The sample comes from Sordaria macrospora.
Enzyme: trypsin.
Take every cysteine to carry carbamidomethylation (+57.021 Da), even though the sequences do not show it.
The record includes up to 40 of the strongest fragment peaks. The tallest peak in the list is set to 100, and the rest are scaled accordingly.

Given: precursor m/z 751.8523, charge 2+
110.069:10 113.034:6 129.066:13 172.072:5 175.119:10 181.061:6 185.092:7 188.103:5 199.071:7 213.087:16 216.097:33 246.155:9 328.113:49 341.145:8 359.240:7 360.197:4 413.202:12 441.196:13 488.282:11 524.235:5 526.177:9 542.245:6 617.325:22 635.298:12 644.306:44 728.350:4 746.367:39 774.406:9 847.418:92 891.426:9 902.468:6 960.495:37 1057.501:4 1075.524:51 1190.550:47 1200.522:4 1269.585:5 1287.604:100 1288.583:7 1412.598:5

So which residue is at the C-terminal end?
Arginine [R].

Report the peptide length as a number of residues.
13 residues.

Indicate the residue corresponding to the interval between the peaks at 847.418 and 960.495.
The separation is 113.077, consistent with leucine or isoleucine (L/I) at residue mass 113.084.

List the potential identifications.
TNPDDLTEEEIAR
Conf.: 0.99

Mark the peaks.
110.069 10 ?
113.034 6 ?
129.066 13 ?
172.072 5 ?
175.119 10 y1+
181.061 6 ?
185.092 7 int PD-CO
188.103 5 a2+
199.071 7 b2-NH3+
213.087 16 int PD
216.097 33 b2+
246.155 9 y2+
328.113 49 int PDD
341.145 8 ?
359.240 7 y3+
360.197 4 ?
413.202 12 ?
441.196 13 int PDDL
488.282 11 y4+
524.235 5 ?
526.177 9 b5-NH3+
542.245 6 int PDDLT
617.325 22 y5+
635.298 12 y11-H2O++
644.306 44 y11++
728.350 4 y6-H2O+
746.367 39 y6+
774.406 9 ?
847.418 92 y7+
891.426 9 ?
902.468 6 ?
960.495 37 y8+
1057.501 4 ?
1075.524 51 y9+
1190.550 47 y10+
1200.522 4 ?
1269.585 5 y11-H2O+
1287.604 100 y11+
1288.583 7 ?
1412.598 5 ?

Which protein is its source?
C-1-tetrahydrofolate synthase, cytoplasmic (SMACR_06300, A0A8S9A023), residues 708 to 720.